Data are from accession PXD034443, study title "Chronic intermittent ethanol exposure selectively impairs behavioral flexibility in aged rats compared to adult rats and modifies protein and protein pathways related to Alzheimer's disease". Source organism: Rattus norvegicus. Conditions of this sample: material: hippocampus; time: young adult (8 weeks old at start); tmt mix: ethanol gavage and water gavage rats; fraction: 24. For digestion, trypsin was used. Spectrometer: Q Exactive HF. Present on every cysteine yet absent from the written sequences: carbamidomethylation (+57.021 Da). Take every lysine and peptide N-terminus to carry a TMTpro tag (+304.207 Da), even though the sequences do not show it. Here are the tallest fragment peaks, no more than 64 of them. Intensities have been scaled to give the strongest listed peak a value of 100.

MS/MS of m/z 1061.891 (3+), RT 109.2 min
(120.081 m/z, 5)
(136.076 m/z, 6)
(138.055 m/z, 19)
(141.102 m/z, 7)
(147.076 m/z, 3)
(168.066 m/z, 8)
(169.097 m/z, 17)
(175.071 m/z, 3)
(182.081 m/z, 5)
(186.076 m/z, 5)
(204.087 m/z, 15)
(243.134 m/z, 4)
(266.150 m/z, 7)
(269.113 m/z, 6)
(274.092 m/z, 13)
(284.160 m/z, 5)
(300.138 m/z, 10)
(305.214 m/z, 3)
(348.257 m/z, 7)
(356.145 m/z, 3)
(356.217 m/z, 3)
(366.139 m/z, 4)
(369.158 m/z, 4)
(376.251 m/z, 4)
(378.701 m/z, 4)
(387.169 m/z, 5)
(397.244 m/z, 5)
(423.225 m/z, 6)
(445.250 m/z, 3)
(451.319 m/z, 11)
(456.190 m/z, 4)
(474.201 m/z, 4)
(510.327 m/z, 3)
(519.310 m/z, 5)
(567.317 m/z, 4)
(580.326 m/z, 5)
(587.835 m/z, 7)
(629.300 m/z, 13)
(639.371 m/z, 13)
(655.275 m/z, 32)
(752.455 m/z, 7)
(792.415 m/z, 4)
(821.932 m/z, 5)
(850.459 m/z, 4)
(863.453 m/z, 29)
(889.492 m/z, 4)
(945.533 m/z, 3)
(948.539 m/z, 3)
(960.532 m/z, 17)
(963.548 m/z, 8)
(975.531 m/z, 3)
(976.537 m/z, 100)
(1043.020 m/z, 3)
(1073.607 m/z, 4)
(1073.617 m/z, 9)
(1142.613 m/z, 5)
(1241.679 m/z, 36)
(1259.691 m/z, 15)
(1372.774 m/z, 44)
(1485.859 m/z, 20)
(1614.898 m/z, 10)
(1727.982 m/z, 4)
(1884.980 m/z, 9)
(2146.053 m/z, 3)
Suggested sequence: AQNSSALPSVLLELLSQSCLIPAMSSY
Confidence in the match: 99%
PTMs: only the fixed ones
Chemical formula: C133[13C]7H232N32[15N]2O45S2
Matched intensity: 66%
Backbone bonds with an ion: 13 of 26
Source protein: Dual E2 ubiquitin-conjugating enzyme/E3 ubiquitin-protein ligase BIRC6 (Birc6, A0A0G2JZ53)
Location: 4441-4467
Cleavage: one end was not made by the enzyme
Peak annotations:
182.081 → y1
269.113 → y2
356.145 → y3
655.275 → y6
376.251 → b1
792.415 → b5
863.453 → b6
976.537 → b7
1259.691 → b10
1372.774 → b11
1485.859 → b12
1614.898 → b13
1727.982 → b14
1142.613 → b9-H2O
1241.679 → b10-H2O
348.257 → a1
948.539 → a7
141.102 → int PA-CO
147.076 → int SS-CO
169.097 → int PA
175.071 → int SS
243.134 → int LE
266.150 → int PSV-H2O
284.160 → int PSV
300.138 → int PAM
356.217 → int LLE
387.169 → int PAMS
397.244 → int LPSV
474.201 → int PAMSS
510.327 → int PSVLL
639.371 → int PSVLLE
136.076 → imm(Y)
305.214 → intact tag